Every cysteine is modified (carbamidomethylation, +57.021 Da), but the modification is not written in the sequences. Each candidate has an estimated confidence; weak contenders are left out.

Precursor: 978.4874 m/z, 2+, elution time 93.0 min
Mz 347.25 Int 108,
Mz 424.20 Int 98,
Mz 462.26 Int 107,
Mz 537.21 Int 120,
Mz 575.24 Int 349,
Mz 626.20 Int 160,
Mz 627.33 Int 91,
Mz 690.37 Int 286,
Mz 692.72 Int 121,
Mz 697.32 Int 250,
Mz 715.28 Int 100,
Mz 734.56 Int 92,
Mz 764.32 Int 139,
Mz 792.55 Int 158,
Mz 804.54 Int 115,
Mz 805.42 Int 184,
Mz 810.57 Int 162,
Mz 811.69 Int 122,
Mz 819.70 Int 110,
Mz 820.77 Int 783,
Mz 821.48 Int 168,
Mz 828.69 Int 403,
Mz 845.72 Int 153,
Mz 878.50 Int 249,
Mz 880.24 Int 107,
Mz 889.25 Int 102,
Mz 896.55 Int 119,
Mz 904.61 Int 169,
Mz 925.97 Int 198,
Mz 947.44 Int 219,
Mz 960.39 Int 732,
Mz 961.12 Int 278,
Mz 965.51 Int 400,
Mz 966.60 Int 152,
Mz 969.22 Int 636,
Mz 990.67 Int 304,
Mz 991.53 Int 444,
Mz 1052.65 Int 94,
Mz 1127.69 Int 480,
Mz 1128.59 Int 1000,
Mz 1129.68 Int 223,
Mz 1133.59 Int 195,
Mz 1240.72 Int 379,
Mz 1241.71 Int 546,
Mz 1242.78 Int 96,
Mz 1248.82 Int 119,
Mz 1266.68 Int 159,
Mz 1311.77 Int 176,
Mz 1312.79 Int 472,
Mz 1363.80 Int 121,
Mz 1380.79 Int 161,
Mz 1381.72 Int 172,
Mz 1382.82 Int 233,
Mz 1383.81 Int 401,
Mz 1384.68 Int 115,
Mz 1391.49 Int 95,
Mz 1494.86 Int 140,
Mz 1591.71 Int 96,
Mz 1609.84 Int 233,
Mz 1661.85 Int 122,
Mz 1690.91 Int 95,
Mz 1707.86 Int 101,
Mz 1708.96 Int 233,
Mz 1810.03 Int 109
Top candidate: EADGSIAALHSVN[Deamidated]DLDVTK
Match confidence: very likely
PTMs: deamidation on N13
Formula: C82H134N22O33
Monoisotopic mass: 1954.9484 Da
Error: +6.1 ppm
Matched intensity: 61%
Backbone bonds with an ion: 15 of 18
Protein match: Flagellin (hag, P02968)
Location: 183-201
Protein's organism: Bacillus subtilis
Precursor neutral mass: 1954.960 Da
Residues whose order the peaks leave open: E1-A2, S5-I6, T18-K19
Assigned peaks:
y3 347.25
y4 462.26
y5 575.24
y6 690.37
y13++ 692.72
b8-H2O 697.32
b8 715.28
y15++ 792.55
y7 805.42
y16++ 820.77
y17++ 878.50
y8 904.61
b10-H2O 947.44
b10 965.51
b10 isotope 966.60
parent-H2O++ 969.22
y9 991.53
b11 1052.65
y10 1128.59
y10 isotope 1129.68
b12-H2O 1133.59
y11 1241.71
y11 isotope 1242.78
b13 1266.68
y12 1312.79
b14 1381.72
y13 1383.81
y13 isotope 1384.68
b15 1494.86
b16-H2O 1591.71
b16 1609.84
b17-H2O 1690.91
b17 1708.96
b18 or y18-NH3 1810.03

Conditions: Derived from Bacillus subtilis subsp. subtilis str. 168. Sample conditions: strain: 168 trp+; material: cells; extract: trypsin digest; method: LTQ Orbitrap Elite, CID. The digest was prepared with trypsin. MS2 fragmentation method: CID. Low-resolution MS/MS; allow 0.5 m/z on fragment masses.